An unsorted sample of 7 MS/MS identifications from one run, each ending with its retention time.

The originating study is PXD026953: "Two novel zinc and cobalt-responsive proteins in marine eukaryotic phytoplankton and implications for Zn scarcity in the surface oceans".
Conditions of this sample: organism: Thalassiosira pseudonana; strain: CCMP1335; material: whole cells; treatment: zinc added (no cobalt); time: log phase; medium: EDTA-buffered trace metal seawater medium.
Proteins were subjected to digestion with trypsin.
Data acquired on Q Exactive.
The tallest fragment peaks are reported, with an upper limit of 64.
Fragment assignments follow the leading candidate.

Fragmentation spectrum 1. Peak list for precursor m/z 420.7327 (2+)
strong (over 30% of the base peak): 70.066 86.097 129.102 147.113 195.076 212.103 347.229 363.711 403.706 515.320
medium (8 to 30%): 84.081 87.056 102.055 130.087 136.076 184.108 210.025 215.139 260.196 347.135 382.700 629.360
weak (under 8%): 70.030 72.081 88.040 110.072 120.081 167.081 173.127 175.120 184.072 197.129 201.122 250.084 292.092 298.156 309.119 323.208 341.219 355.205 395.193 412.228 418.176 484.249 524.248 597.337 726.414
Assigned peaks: [(147.11, "y1+ +K"), (260.20, "y2+ +I"), (347.23, "y3+ +S"), (515.32, "y5+ +PA"), (629.36, "y6+ +N"), (726.41, "y7+ +P"), (363.71, "y7++"), (212.10, "b2+ +NP"), (129.10, "y1-H2O+"), (130.09, "y1-NH3+"), (201.12, "y4-NH3++"), (195.08, "b2-NH3+"), (309.12, "b3-NH3+"), (87.06, "a1+"), (184.11, "a2+"), (70.07, "immonium P"), (84.08, "immonium K-NH3"), (86.10, "immonium L/I")]
Interpretation: NPNPASIK
Certainty: almost certain, 99%
Retention time: 37.7 min

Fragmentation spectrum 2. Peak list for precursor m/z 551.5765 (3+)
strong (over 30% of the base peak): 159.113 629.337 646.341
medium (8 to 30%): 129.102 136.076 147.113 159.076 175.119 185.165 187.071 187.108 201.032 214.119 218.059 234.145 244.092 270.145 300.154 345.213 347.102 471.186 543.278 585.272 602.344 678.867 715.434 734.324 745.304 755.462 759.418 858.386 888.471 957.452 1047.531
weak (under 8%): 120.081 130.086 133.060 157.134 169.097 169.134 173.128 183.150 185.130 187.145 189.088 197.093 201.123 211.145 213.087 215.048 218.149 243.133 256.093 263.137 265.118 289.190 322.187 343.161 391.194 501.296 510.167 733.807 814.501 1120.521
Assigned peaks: [(175.12, "y1+ +R"), (391.19, "y3+ +SE"), (585.27, "y5+ +GH"), (745.30, "y6+ +C(cam)"), (858.39, "y7+ +L"), (957.45, "y8+ +V"), (1120.52, "y9+ +Y"), (733.81, "y12++ +GC(cam)E"), (187.11, "b2+ +SV"), (169.10, "b2-H2O+"), (159.11, "a2+"), (347.10, "internal GC(cam)E"), (510.17, "internal GC(cam)EY"), (136.08, "immonium Y")]
Interpretation: SVGC(cam)EYVLC(cam)GHSER
Certainty: almost certain, 99%
Retention time: 79.2 min

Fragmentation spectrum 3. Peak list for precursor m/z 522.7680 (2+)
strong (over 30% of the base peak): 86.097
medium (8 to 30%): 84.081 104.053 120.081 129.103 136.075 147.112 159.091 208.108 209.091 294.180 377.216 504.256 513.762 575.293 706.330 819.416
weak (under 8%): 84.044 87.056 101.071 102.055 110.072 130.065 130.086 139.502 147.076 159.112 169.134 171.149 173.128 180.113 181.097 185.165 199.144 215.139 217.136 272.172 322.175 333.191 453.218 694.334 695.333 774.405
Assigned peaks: [(147.11, "y1+ +K"), (333.19, "y2+ +W"), (504.26, "y4+ +GN"), (575.29, "y5+ +A"), (706.33, "y6+ +M"), (819.42, "y7+ +I"), (129.10, "y1-H2O+"), (130.09, "y1-NH3+"), (208.11, "b2-H2O+"), (209.09, "b2-NH3+"), (322.18, "b3-NH3+"), (453.22, "b4-NH3+"), (694.33, "b7-H2O+"), (101.07, "a1+"), (513.76, "p-H2O++"), (84.04, "immonium Q-NH3"), (84.08, "immonium K-NH3"), (86.10, "immonium L/I"), (87.06, "immonium N"), (104.05, "immonium M"), (159.09, "immonium W")]
Interpretation: QPIMAGNWK
Certainty: almost certain, 99%
Retention time: 87.5 min

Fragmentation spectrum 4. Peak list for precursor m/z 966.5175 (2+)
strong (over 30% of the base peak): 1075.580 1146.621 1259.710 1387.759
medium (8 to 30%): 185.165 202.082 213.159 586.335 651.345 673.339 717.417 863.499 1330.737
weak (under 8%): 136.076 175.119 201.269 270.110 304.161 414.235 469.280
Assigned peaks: [(175.12, "y1+ +R"), (304.16, "y2+ +E"), (651.35, "y5+ +AYL"), (863.50, "y7+ +LV"), (1075.58, "y9+ +PD"), (1146.62, "y10+ +A"), (1259.71, "y11+ +L"), (1330.74, "y12+ +A"), (1387.76, "y13+ +G"), (213.16, "b2+ +VI"), (414.24, "b4+ +SN"), (673.34, "b7+ +MGA"), (185.17, "a2+"), (202.08, "internal SN"), (136.08, "immonium Y")]
Interpretation: VISNMGALAPDLVAYLER
Certainty: almost certain, 99%
Retention time: 209.4 min

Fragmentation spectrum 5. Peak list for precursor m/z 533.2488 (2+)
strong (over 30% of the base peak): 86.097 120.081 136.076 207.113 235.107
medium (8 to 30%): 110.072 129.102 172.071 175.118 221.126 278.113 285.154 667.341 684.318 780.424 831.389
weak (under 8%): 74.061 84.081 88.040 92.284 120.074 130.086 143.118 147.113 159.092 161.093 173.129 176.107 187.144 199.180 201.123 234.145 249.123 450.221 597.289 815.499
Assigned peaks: [(147.11, "y1+ +K"), (234.15, "y2+ +S"), (450.22, "y4+ +SE"), (597.29, "y5+ +F"), (684.32, "y6+ +S"), (831.39, "y7+ +F"), (235.11, "b2+ +AY"), (129.10, "y1-H2O+"), (130.09, "y1-NH3+"), (207.11, "a2+"), (84.08, "immonium K-NH3"), (120.08, "immonium F"), (136.08, "immonium Y")]
Interpretation: AYFSFSESK
Certainty: almost certain, 99%
Retention time: 104.4 min

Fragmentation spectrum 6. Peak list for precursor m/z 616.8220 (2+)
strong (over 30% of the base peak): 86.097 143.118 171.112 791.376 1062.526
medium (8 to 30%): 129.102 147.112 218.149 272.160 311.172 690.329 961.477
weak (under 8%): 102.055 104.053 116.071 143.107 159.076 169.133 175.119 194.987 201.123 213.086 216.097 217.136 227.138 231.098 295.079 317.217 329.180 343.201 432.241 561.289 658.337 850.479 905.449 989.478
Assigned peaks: [(147.11, "y1+ +K"), (218.15, "y2+ +A"), (317.22, "y3+ +V"), (432.24, "y4+ +D"), (561.29, "y5+ +E"), (690.33, "y6+ +E"), (791.38, "y7+ +T"), (961.48, "y9+ +GI"), (1062.53, "y10+ +T"), (171.11, "b2+ +AV"), (272.16, "b3+ +T"), (329.18, "b4+ +G"), (129.10, "y1-H2O+"), (201.12, "y2-NH3+"), (311.17, "b4-H2O+"), (143.12, "a2+"), (159.08, "internal TG"), (213.09, "internal TE-H2O"), (231.10, "internal TE"), (86.10, "immonium L/I"), (102.06, "immonium E")]
Interpretation: AVTGITEEDVAK
Certainty: almost certain, 99%
Retention time: 70.8 min

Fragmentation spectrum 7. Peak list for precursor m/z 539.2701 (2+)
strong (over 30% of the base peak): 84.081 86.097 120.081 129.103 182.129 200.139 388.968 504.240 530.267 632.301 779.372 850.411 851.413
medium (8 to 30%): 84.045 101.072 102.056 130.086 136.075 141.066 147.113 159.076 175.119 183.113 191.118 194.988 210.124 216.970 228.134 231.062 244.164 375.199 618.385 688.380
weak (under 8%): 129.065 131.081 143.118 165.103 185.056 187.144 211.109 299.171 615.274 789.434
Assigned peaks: [(175.12, "y1+ +R"), (375.20, "y3+ +AE"), (504.24, "y4+ +E"), (632.30, "y5+ +Q"), (779.37, "y6+ +F"), (850.41, "y7+ +A"), (228.13, "b2+ +QV"), (299.17, "b3+ +A"), (615.27, "y5-NH3+"), (210.12, "b2-H2O+"), (211.11, "b2-NH3+"), (101.07, "a1+"), (200.14, "a2+"), (530.27, "p-H2O++"), (84.05, "immonium E-H2O"), (102.06, "immonium E"), (120.08, "immonium F"), (851.41, "y7+ 13C")]
Interpretation: QVAFQEAER
Certainty: almost certain, 99%
Retention time: 57.4 min